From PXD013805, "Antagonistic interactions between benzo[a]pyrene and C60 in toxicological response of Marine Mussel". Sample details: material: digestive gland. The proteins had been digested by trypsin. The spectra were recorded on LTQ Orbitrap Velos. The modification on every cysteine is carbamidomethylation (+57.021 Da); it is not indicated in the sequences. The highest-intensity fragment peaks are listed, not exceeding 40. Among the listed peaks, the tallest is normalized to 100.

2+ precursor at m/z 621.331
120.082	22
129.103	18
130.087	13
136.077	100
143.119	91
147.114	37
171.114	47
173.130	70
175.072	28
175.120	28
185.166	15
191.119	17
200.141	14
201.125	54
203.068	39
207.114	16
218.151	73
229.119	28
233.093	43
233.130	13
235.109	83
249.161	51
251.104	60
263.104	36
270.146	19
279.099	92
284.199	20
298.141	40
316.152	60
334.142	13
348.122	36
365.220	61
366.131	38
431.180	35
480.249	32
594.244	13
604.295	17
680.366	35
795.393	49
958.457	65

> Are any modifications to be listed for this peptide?
No reportable modification.

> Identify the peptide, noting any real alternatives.
1) GLIYDSLDFAK, 99%

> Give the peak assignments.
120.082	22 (immonium F)
129.103	18 (y1-H2O)
130.087	13 (y1-NH3)
136.077	100 (immonium Y)
143.119	91 (a2)
147.114	37 (y1)
171.114	47 (b2)
173.130	70 (?)
175.072	28 (int(DS-CO))
175.120	28 (?)
185.166	15 (?)
191.119	17 (?)
200.141	14 (y2-H2O)
201.125	54 (y2-NH3)
203.068	39 (int(DS))
207.114	16 (?)
218.151	73 (y2)
229.119	28 (int(LD))
233.093	43 (?)
233.130	13 (?)
235.109	83 (int(DF-CO))
249.161	51 (?)
251.104	60 (int(YD-CO))
263.104	36 (int(DF))
270.146	19 (?)
279.099	92 (int(YD))
284.199	20 (b3)
298.141	40 (int(DSL-H2O))
316.152	60 (int(DSL))
334.142	13 (int(DFA))
348.122	36 (int(YDS-H2O))
365.220	61 (y3)
366.131	38 (int(YDS))
431.180	35 (int(DSLD))
480.249	32 (y4)
594.244	13 (?)
604.295	17 (?)
680.366	35 (y6)
795.393	49 (y7)
958.457	65 (y8)